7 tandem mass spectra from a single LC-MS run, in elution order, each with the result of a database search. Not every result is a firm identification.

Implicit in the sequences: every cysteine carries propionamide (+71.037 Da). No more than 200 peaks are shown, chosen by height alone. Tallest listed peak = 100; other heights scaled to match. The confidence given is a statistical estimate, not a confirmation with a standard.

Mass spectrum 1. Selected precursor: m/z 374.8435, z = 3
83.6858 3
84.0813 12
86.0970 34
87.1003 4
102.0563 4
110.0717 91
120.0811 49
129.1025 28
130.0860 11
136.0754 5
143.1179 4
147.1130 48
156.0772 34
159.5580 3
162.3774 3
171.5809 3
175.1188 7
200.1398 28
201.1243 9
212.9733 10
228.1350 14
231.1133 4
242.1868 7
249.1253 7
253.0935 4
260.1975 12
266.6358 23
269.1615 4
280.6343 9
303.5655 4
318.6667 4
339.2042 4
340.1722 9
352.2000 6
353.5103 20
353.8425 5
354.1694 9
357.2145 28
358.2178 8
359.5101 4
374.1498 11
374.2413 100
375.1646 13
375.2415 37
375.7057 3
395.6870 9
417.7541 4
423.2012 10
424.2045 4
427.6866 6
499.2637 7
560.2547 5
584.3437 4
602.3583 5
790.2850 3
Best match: HDLGHFM[Oxidation]LH
Confidence: 99%
Precursor mass error: +0.9 ppm
Backbone bonds with an ion: 6 of 8
Protein: Flavin reductase (NADPH) (BLVRB, P52556)
Measured neutral mass: 1121.509 Da
Specificity: one end was not made by the enzyme
Interpreted peaks: 156.0772 (y1); 269.1615 (y2); 253.0935 (b2); 423.2012 (b4); 560.2547 (b5); 280.6343 (b5 2+); 354.1694 (b6 2+); 427.6866 (b7 2+); 352.2000 (y3-CH4SO); 353.5103 (prec-CH4SO 3+); 86.0970 (imm L/I); 110.0717 (imm H); 120.0811 (imm F); 87.1003 (imm L/I isotope); 353.8425 (prec-CH4SO 3+ isotope); 424.2045 (b4 isotope)

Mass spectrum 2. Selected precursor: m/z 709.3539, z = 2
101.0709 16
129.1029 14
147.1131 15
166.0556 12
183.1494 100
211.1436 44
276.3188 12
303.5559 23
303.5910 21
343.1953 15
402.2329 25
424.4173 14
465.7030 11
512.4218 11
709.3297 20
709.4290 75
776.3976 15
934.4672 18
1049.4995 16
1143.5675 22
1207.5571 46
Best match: PISADSAIM[Oxidation]NPASK
Confidence: 90%
Precursor mass error: +1.0 ppm
Backbone bonds with an ion: 6 of 13
Protein: Clathrin heavy chain 1 (CLTC, P49951)
Measured neutral mass: 1416.693 Da
Interpreted peaks: 147.1131 (y1); 402.2329 (y4); 776.3976 (y7); 934.4672 (y9); 1049.4995 (y10); 1207.5571 (y12); 211.1436 (b2); 129.1029 (y1-H2O); 1143.5675 (y12-CH4SO); 183.1494 (a2)

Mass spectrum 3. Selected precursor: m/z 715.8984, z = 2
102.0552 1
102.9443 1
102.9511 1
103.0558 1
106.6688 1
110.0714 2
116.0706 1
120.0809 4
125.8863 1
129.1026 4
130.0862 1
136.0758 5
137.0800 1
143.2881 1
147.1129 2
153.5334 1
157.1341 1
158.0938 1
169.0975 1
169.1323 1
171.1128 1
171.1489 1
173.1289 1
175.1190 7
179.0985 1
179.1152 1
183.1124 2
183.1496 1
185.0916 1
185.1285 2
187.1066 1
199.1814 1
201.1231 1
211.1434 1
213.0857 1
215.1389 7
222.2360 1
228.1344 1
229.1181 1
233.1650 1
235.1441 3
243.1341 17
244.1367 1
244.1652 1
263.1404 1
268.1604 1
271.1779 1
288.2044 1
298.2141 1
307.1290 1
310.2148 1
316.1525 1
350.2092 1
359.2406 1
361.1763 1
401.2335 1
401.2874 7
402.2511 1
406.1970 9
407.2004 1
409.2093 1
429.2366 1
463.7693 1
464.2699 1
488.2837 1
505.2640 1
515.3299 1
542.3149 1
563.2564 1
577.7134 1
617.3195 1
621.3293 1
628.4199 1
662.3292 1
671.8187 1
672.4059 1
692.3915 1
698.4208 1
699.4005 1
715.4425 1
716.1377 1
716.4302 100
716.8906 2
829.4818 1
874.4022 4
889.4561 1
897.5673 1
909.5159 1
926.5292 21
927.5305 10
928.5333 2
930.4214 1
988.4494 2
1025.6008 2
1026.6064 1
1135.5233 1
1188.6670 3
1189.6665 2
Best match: VE[Methyl]YVPLVEEALR
Confidence: 90%
Precursor mass error: +0.4 ppm
Backbone bonds with an ion: 9 of 11
Protein: Acyl-CoA synthetase short-chain family member 3, mitochondrial (ACSS3, A7MB45)
Measured neutral mass: 1429.782 Da
Interpreted peaks: 175.1190 (y1); 288.2044 (y2); 359.2406 (y3); 488.2837 (y4); 617.3195 (y5); 829.4818 (y7); 926.5292 (y8); 463.7693 (y8 2+); 1025.6008 (y9); 1188.6670 (y10); 243.1341 (b2); 406.1970 (b3); 505.2640 (b4); 158.0938 (y1-NH3); 271.1779 (y2-NH3); 215.1389 (a2); 157.1341 (internal AL-CO); 183.1496 (internal PL-CO); 185.1285 (internal AL); 201.1231 (internal VE-CO); 211.1434 (internal PL); 229.1181 (internal VE); 235.1441 (internal YV-CO); 263.1404 (internal YV); 307.1290 (internal E[Methyl]Y); 310.2148 (internal VPL); 102.0552 (imm E); 136.0758 (imm Y); 137.0800 (imm Y isotope); 244.1367 (b2 isotope); 407.2004 (b3 isotope); 464.2699 (y8 2+ isotope); 927.5305 (y8 isotope); 928.5333 (y8 2nd isotope); 1026.6064 (y9 isotope); 1189.6665 (y10 isotope)

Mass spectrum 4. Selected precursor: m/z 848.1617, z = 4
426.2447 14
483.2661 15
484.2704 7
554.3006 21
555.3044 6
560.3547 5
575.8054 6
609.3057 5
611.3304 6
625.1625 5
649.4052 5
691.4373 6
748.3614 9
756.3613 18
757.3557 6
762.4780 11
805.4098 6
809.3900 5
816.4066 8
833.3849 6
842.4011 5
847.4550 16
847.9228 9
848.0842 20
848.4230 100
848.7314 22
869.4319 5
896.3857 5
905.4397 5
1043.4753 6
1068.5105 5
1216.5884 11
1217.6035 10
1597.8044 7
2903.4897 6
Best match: ILHTLLASGEDALDFTQ[Deamidated]ESEPSYISDAGPPGR selected as M+2
Confidence: 70%
Other possibilities: ILHTLLASGEDALDFTQESEPSYISDAGPPGR selected as M+3 - 20%
Deamidation and a 13C precursor both add about 1 Da.
Protein: Nuclear pore complex protein Nup93 (NUP93, A5PJZ5)
Measured neutral mass: 3388.618 Da (M+2 peak)
Interpreted peaks, assuming the first: 426.2447 (y4); 483.2661 (y5); 554.3006 (y6); 756.3613 (y8); 869.4319 (y9); 1216.5884 (y12); 896.3857 (y17 2+); 691.4373 (b6); 762.4780 (b7); 575.8054 (b11 2+); 611.3304 (b12 2+); 560.3547 (b5-H2O); 905.4397 (b17-NH3 2+); 484.2704 (y5 isotope); 555.3044 (y6 isotope)

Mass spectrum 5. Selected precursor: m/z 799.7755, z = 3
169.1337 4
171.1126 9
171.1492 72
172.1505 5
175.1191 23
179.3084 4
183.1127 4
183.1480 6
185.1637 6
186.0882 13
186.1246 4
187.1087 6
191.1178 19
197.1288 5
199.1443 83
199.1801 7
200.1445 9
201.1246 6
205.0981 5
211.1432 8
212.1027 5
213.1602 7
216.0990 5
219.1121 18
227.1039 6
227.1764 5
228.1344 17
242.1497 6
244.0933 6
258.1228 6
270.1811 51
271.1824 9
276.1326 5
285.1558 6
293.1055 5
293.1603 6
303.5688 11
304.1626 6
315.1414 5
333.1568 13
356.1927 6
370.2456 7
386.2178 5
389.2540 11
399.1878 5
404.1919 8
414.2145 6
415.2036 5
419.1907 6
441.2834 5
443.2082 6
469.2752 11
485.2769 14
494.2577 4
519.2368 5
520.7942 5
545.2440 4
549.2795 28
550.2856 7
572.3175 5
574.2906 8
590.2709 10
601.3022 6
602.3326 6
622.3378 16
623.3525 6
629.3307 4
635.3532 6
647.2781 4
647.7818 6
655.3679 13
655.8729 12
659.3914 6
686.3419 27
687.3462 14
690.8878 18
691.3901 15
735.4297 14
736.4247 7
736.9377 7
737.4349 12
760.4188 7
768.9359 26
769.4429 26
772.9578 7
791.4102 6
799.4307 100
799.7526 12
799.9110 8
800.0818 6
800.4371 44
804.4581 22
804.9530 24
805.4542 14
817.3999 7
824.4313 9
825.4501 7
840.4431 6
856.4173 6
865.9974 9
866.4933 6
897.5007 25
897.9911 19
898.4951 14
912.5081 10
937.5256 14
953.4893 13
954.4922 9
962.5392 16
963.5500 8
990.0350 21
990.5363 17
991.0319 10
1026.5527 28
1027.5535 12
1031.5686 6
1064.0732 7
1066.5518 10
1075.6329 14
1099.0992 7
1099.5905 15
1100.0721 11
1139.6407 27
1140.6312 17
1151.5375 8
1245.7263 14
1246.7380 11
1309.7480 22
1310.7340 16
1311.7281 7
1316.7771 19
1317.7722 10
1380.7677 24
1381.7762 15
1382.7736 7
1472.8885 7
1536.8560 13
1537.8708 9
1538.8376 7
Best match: VVAFGQWAGVAGIINILHGM[Oxidation]GLR selected as M+2
Confidence: 99%
Backbone bonds with an ion: 14 of 22
Protein: Alpha-aminoadipic semialdehyde synthase, mitochondrial (AASS, A8E657)
Measured neutral mass: 2396.305 Da (M+2 peak)
Interpreted peaks: 175.1191 (y1); 549.2795 (y5); 686.3419 (y6); 912.5081 (y8); 1026.5527 (y9); 1139.6407 (y10); 1309.7480 (y12); 655.3679 (y12 2+); 1380.7677 (y13); 690.8878 (y13 2+); 1536.8560 (y15); 768.9359 (y15 2+); 804.4581 (y16 2+); 897.5007 (y17 2+); 990.0350 (y19 2+); 1099.0992 (y21 2+); 199.1443 (b2); 270.1811 (b3); 602.3326 (b6); 735.4297 (y7-CH4SO); 1075.6329 (y10-CH4SO); 1316.7771 (y13-CH4SO); 736.9377 (y15-CH4SO 2+); 760.4188 (y15-NH3 2+); 171.1492 (a2); 171.1126 (internal VA); 186.0882 (internal GQ); 191.1178 (internal AF-CO); 199.1801 (internal II-CO); 205.0981 (internal FG); 219.1121 (internal AF); 227.1764 (internal II); 228.1344 (internal IN); 242.1497 (internal AGI); 258.1228 (internal WA); 276.1326 (internal AFG); 285.1558 (internal GVAG); 333.1568 (internal FGQ); 404.1919 (internal AFGQ); 414.2145 (internal WAGV); 519.2368 (internal FGQW); 172.1505 (a2 isotope); 271.1824 (b3 isotope); 550.2856 (y5 isotope); 655.8729 (y12 2+ isotope); 687.3462 (y6 isotope); 691.3901 (y13 2+ isotope); 737.4349 (y15-CH4SO 2+ isotope); 769.4429 (y15 2+ isotope); 804.9530 (y16 2+ isotope); 805.4542 (y16 2+ 2nd isotope); 990.5363 (y19 2+ isotope); 991.0319 (y19 2+ 2nd isotope); 1027.5535 (y9 isotope); 1317.7722 (y13-CH4SO isotope); 1381.7762 (y13 isotope); 1382.7736 (y13 2nd isotope); 1537.8708 (y15 isotope)

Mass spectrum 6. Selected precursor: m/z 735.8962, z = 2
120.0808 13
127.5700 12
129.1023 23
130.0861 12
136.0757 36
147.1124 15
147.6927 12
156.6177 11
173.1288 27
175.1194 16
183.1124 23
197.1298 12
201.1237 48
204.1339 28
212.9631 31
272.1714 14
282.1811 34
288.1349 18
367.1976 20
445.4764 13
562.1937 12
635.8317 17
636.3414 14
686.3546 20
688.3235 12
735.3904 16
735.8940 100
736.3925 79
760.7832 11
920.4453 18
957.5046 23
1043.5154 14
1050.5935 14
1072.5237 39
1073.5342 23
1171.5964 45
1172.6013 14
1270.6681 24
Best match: VTVVDGVLDALYGK plus a sodium ion in place of a proton (+21.982 Da), site not determined
Confidence: 90%
Protein: Apoptosis-associated speck-like protein containing a CARD (PYCARD, Q8HXK9)
Measured neutral mass: 1469.778 Da
Interpreted peaks: 147.1124 (y1); 204.1339 (y2); 367.1976 (y3); 688.3235 (y6); 957.5046 (y9); 1072.5237 (y10); 1171.5964 (y11); 1270.6681 (y12); 635.8317 (y12 2+); 686.3546 (y13 2+); 201.1237 (b2); 129.1023 (y1-H2O); 130.0861 (y1-NH3); 183.1124 (b2-H2O); 282.1811 (b3-H2O); 173.1288 (a2); 735.8940 (prec 2+); 136.0757 (imm Y); 736.3925 (prec 2+ isotope); 1073.5342 (y10 isotope); 1172.6013 (y11 isotope)

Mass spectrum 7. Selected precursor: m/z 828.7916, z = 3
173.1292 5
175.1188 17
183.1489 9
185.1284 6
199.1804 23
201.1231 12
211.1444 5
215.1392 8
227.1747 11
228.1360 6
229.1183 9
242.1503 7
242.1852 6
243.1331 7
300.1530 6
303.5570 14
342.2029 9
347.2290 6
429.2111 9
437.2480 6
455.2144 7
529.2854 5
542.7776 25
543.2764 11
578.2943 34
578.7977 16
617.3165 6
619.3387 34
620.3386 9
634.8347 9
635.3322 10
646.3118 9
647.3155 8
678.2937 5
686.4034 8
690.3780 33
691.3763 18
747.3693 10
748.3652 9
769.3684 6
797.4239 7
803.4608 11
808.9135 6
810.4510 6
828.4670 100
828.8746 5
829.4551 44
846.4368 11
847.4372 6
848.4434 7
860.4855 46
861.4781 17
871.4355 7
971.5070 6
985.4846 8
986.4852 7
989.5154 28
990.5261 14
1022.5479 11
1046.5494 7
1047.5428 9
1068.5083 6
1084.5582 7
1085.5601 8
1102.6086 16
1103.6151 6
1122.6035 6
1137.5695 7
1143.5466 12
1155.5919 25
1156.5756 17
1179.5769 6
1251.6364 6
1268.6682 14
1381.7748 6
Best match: LSNNPLM[Oxidation]AAGVALLLEGLAGNTSLK selected as M+1
Confidence: 98%
Backbone bonds with an ion: 13 of 24
Protein: NLR family member X1 (NLRX1, A7MB19)
Measured neutral mass: 2483.353 Da (M+1 peak)
Interpreted peaks: 347.2290 (y3); 619.3387 (y6); 690.3780 (y7); 803.4608 (y8); 860.4855 (y9); 989.5154 (y10); 1102.6086 (y11); 201.1231 (b2); 429.2111 (b4); 985.4846 (b10); 1084.5582 (b11); 1155.5919 (b12); 1268.6682 (b13); 1381.7748 (b14); 242.1852 (y2-H2O); 971.5070 (y10-H2O); 769.3684 (b7-NH3); 1137.5695 (b12-H2O); 1251.6364 (b13-NH3); 173.1292 (a2); 183.1489 (internal PL-CO); 185.1284 (internal AL); 199.1804 (internal LL-CO); 211.1444 (internal PL); 215.1392 (internal LE-CO); 227.1747 (internal LL); 228.1360 (internal AGV); 242.1503 (internal GLA); 243.1331 (internal LE); 300.1530 (internal LEG); 620.3386 (y6 isotope); 691.3763 (y7 isotope); 986.4852 (b10 isotope); 990.5261 (y10 isotope); 1085.5601 (b11 isotope); 1103.6151 (y11 isotope)

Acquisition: The analysed material came from Bos taurus. Sample conditions: strain: German Holstein; material: kidney cortex and medulla; medium: total mixed ration, 15% crude protein. Proteins were cut into peptides with trypsin. Source instrument: Q Exactive HF.